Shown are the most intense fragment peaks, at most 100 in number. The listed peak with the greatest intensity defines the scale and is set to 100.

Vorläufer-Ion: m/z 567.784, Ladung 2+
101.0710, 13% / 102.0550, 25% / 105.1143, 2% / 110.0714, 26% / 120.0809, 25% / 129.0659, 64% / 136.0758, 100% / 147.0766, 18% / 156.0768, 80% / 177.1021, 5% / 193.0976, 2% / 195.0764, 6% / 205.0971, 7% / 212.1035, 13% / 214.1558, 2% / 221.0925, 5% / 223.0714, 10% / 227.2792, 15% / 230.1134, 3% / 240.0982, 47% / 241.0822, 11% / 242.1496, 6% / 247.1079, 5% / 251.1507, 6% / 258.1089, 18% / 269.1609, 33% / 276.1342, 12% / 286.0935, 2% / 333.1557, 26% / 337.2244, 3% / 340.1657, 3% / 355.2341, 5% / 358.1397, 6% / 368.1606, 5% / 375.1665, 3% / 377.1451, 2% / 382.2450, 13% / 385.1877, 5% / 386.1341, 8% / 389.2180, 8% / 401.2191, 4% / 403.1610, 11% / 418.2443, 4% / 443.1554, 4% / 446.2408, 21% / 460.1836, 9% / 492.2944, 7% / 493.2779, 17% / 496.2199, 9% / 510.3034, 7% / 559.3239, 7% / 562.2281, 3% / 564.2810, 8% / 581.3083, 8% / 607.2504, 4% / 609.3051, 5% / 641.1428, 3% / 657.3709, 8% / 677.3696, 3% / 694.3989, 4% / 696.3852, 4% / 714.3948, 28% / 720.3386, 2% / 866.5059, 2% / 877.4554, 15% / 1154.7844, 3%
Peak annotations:
- 136.0758: Imm-Y
- 156.0768: y1
- 240.0982: b2-H2O
- 269.1609: y2
- 714.3948: y6
- 333.1557: internal GFQ
- 110.0714: Imm-H
- 120.0809: Imm-F
- 102.0550: a1
- 446.2408: internal GFQL
- 258.1089: b2
- 493.2779: y4-NH3
- 877.4554: y7
- 101.0710: Imm-Q
- 382.2450: y3
- 276.1342: internal FQ
- 241.0822: b2-NH3
- 403.1610: b3-H2O
- 496.2199: internal QYGF
- 460.1836: b4-H2O
- 389.2180: internal FQL
- 657.3709: y5
- 205.0971: internal GF
- 492.2944: y4-H2O
- 510.3034: y4
- 242.1496: internal QL
- 251.1507: y2-H2O
- 368.1606: internal YGF
- 177.1021: internal GF-CO
- 221.0925: internal YG
- 355.2341: internal QLL
- 607.2504: b5-H2O
- 230.1134: a2
- 214.1558: internal QL-CO
- 193.0976: internal YG-CO
Peptide: EQYGFQLLH
Posterior probability: 99%
Next best: none close
PTMs: none; Calculated mass: 1133.5506 Da; Bond coverage: 7 of 8; Peptide ends: one end was not made by the enzyme; Residues whose order the peaks leave open: E1-Q2

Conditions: Cleaved with trypsin. Fragmentation was carried out by HCD.